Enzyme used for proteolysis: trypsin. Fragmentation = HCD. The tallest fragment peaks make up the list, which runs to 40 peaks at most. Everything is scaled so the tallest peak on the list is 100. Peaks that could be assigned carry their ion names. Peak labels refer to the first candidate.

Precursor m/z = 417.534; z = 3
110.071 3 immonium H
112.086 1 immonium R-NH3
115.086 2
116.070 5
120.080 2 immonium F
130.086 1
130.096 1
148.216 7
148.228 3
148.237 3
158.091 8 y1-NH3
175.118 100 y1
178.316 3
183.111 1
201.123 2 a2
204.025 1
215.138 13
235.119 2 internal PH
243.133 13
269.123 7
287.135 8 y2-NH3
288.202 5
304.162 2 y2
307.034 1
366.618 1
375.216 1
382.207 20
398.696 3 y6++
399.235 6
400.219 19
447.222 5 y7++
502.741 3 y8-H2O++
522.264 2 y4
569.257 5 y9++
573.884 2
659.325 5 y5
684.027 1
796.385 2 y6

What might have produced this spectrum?
LDEPHHFAER
Probability correct: 98%
Other contenders: none found

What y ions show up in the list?
y1, y2, y4, y5, y6, y7 and y9.

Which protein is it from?
Hsp90 protein-domain containing protein (AAT19DRAFT_11492, A0A2S9ZWY4, Rhodotorula toruloides), residues 745 to 754 (other genes whose proteins hold it: 4).

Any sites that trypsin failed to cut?
Zero.